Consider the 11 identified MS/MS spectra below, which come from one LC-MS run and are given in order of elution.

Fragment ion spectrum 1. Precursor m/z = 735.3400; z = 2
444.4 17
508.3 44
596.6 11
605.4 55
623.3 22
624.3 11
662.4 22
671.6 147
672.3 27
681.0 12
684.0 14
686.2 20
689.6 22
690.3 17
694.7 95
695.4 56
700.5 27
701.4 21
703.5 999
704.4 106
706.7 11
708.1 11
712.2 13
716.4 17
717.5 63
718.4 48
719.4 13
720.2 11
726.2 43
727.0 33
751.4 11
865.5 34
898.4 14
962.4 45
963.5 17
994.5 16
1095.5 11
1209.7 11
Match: M(ox)LNTENKDSM(ox)VR - highly likely, 90%
Peak annotations: y4 508.3, y5 623.3, y5+i 624.3, y7 865.5, b8 962.4, b8+i 963.5

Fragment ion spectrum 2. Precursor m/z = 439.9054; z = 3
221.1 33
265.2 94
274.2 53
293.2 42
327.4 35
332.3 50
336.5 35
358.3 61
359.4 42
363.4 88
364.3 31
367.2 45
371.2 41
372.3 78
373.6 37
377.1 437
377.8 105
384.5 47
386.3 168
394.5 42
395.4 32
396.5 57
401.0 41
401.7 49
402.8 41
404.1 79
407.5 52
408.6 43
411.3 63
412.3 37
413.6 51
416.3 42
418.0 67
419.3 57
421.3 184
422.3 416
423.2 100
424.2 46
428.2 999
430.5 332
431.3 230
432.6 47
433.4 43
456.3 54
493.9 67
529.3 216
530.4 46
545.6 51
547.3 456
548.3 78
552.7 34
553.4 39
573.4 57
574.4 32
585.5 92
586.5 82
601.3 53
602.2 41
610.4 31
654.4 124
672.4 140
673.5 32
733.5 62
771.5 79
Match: KDVIESVNTANK - almost certain, 99%
Peak annotations: y3 332.3, y7²⁺ 367.2, b7²⁺ 386.3, b4 456.3, b10²⁺ or y5-H2O 529.3, y5 547.3, y5+i 548.3, b5 585.5, b6-H2O 654.4, b6 672.4, b6+i 673.5, y7 733.5, b7 771.5

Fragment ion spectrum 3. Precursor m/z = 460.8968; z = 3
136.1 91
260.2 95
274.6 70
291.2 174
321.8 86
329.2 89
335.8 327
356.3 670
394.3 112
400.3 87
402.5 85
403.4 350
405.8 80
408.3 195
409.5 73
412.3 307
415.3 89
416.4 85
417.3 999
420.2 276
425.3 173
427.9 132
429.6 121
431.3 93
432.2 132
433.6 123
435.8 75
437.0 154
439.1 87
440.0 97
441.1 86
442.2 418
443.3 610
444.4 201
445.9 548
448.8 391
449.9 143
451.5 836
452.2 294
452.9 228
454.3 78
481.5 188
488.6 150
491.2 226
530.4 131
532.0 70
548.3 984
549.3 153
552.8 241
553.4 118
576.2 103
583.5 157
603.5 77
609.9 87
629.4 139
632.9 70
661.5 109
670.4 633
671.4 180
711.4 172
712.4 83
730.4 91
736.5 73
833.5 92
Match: VRVDAEYGATDGK - highly likely, 90%
Peak annotations: Y immonium 136.1, y6²⁺ 274.6, b6²⁺ 335.8, y7²⁺ 356.3, b7-H2O²⁺ 408.3, b7²⁺ 417.3, y4 420.2, b8-H2O²⁺ 437.0, b8²⁺ 445.9, b9²⁺ 481.5, y5 491.2, b10²⁺ 532.0, y6 548.3, y6+i 549.3, b6 670.4, b6+i 671.4, y7 711.4, y7+i 712.4, b7 833.5

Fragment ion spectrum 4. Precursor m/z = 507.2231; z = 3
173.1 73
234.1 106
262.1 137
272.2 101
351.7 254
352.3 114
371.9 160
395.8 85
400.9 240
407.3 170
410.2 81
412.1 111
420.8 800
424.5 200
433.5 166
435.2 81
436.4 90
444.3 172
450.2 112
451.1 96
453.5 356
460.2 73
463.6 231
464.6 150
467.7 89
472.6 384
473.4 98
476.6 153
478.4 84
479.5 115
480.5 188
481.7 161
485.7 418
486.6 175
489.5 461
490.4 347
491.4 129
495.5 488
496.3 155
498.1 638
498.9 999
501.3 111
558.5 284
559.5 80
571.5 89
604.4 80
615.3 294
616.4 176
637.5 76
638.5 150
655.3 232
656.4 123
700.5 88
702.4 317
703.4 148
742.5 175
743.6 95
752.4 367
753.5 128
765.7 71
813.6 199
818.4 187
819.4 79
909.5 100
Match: KM(ox)DYTYSGGYYR - highly likely, 90%
Peak annotations: y6²⁺ 351.7, y7²⁺ 433.5, b7²⁺ 453.5, y3 501.3, y4 558.5, y4+i 559.5, y5 615.3, b5-H2O 637.5, b5 655.3, b5+i 656.4, y6 702.4, y6+i 703.4, b6 818.4, b6+i 819.4

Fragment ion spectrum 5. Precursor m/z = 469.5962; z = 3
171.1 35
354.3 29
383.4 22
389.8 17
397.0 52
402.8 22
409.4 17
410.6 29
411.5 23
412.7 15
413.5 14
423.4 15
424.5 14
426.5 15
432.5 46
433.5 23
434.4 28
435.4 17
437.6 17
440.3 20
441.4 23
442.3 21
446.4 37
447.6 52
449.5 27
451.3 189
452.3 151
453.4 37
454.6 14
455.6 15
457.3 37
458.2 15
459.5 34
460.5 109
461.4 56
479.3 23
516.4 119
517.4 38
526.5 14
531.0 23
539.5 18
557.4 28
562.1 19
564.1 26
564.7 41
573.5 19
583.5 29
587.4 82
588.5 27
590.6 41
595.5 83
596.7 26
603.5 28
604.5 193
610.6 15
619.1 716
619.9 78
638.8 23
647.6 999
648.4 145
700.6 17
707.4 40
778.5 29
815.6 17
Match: LGGGGHIDIAGAQLK - almost certain, 99%
Peak annotations: b2 171.1, b8²⁺ 354.3, y4-H2O 441.4, b10²⁺ 446.4, a6 451.3, y4 459.5, b6 479.3, y5 516.4, y5+i 517.4, y6 587.4, y6+i 588.5, y12²⁺ 590.6, y13²⁺ 619.1, y14²⁺ 647.6, b8 707.4

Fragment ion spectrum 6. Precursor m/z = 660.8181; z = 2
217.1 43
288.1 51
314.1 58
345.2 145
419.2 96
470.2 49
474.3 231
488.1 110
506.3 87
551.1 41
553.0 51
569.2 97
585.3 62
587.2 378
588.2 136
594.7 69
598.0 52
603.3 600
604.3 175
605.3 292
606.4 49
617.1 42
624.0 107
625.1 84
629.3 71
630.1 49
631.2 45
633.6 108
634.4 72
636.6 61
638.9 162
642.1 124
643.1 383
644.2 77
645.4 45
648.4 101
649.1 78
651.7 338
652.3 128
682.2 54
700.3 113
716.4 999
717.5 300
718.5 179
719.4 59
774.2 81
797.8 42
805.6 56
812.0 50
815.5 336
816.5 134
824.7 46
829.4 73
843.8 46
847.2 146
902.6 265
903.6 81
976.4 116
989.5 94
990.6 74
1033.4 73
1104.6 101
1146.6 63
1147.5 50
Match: DTDSSVIEEGLR - almost certain, 99%
Peak annotations: b2 217.1, y2 288.1, b3-H2O 314.1, y3 345.2, b4 419.2, y4 474.3, b5-H2O 488.1, b5 506.3, y10²⁺ 553.0, y5-H2O 585.3, y5 603.3, y5+i 604.3, b6 605.3, b6+i 606.4, parent-H2O²⁺ 651.7, b7-H2O 700.3, y6 716.4, y6+i 717.5, y7 815.5, y7+i 816.5, b8-H2O 829.4, y8 902.6, y8+i 903.6, b9 976.4, y9 989.5, y9+i 990.6, b10 1033.4, y10 1104.6, b11 1146.6, b11+i 1147.5

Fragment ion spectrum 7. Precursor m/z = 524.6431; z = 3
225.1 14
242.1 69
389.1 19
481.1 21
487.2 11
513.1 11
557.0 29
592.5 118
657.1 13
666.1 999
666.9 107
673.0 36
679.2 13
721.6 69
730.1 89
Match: IQFAATNPIKEVLK - highly likely, 90%
Peak annotations: b2 242.1, y13-H2O³⁺ 481.1, y10²⁺ 557.0, y11²⁺ 592.5, y12²⁺ 666.1, y13²⁺ 730.1

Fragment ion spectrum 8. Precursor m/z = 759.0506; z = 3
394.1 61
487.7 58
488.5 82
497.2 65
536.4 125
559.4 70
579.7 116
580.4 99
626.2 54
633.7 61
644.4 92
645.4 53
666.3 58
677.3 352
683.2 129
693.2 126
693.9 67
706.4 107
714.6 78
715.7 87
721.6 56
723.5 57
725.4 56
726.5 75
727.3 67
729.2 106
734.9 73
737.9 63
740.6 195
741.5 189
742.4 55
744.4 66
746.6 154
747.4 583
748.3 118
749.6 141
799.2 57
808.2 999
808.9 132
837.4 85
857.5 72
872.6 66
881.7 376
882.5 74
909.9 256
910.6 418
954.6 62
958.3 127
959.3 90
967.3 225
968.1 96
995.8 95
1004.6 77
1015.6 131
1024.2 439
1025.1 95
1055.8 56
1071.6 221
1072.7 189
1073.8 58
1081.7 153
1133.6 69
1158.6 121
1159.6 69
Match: LDGGNGFTGANISPHYDSLLVK - almost certain, 99%
Peak annotations: y8²⁺ 487.7, b6-NH3 497.2, y9²⁺ 536.4, y20³⁺ 683.2, y13²⁺ 729.2, b8-H2O 744.4, y15²⁺ 808.2, y7 837.4, y16²⁺ 881.7, y17²⁺ 909.9, y18²⁺ 967.3, y19²⁺ 995.8, b11 1004.6, b20²⁺ 1015.6, y20²⁺ 1024.2, y9 1071.6, y9+i 1072.7, y21²⁺ 1081.7, y10 1158.6, y10+i 1159.6

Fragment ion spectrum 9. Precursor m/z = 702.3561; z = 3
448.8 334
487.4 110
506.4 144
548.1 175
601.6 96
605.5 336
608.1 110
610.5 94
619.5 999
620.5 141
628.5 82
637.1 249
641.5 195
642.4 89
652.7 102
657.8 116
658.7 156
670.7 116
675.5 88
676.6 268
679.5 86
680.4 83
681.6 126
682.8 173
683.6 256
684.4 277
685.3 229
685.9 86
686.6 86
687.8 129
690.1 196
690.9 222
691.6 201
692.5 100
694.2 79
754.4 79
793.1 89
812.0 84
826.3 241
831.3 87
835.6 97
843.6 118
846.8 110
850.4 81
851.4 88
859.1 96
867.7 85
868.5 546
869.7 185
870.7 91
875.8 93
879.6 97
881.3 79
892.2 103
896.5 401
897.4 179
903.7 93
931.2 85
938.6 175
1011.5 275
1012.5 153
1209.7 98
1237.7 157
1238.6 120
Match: VKEGINLNPEDPNYDLFK - highly likely, 90%
Peak annotations: y7²⁺ 448.8, y8²⁺ 506.4, b10²⁺ 548.1, b11²⁺ 605.5, y10²⁺ 619.5, b6 641.5, b6+i 642.4, y11²⁺ 676.6, b7 754.4, b8-NH3 851.4, b8 868.5, b8+i 869.7, y7 896.5, y7+i 897.4, y8 1011.5, y8+i 1012.5, b11 1209.7, y10 1237.7, y10+i 1238.6

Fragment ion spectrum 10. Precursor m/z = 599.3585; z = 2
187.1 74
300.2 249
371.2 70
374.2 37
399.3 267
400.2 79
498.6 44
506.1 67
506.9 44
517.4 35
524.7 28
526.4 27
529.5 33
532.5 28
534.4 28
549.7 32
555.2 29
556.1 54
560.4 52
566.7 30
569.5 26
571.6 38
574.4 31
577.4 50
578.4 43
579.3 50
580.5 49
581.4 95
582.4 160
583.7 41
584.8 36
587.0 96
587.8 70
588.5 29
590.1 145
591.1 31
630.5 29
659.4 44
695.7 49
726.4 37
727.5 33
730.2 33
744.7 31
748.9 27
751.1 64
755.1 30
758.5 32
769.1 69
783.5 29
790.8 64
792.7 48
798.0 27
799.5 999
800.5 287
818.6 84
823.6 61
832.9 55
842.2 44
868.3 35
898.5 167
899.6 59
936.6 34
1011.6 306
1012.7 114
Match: SVLVPDLVLDK - almost certain, 99%
Peak annotations: b2 187.1, b3 300.2, a4 371.2, b4 399.3, parent-H2O²⁺ 590.1, y7 799.5, y7+i 800.5, b8 823.6, y8 898.5, y8+i 899.6, b9 936.6, y9 1011.6, y9+i 1012.7

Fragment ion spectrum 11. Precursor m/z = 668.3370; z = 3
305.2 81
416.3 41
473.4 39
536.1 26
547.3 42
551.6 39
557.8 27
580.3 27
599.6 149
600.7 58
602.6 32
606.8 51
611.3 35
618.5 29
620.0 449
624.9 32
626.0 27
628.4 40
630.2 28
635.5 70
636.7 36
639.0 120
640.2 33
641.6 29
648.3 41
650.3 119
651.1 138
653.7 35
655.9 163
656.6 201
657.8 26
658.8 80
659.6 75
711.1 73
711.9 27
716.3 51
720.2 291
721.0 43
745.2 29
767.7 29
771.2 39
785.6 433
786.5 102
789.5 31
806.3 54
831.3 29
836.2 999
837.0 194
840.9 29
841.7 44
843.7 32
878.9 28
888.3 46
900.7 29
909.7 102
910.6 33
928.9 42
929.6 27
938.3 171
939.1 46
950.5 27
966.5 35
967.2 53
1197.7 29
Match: AGGFTMQLPVEDKFYATK - almost certain, 99%
Peak annotations: a4 305.2, b6-H2O 547.3, y10²⁺ 599.6, y5-H2O 611.3, y11²⁺ 655.9, y12²⁺ 720.2, y13²⁺ 785.6, b8 806.3, y14²⁺ 836.2, y15²⁺ 909.7, y16²⁺ 938.3, y17²⁺ 966.5, y10 1197.7

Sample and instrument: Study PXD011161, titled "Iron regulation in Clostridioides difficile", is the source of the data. Organism of origin: Clostridioides difficile 050-P50-2011. The study examines how Clostridioides difficile adapts to iron limitation and what role the ferric uptake regulator Fur plays, using transcriptomics, proteomics and metabolomics. Wild type and a fur mutant were grown in minimal medium with low (0.2 µM) or high (15 µM) iron and harvested in exponential phase. The sample: material: cells (cytoplasmic proteome); genotype: wild type; treatment: low iron; dose: 0.2 µM iron; time: exponential growth phase; medium: Clostridium difficile minimal medium (CDMM). Digestion: trypsin. How were the spectra acquired? On LTQ Orbitrap Elite, using CID. Fragment tolerance: 0.5 m/z.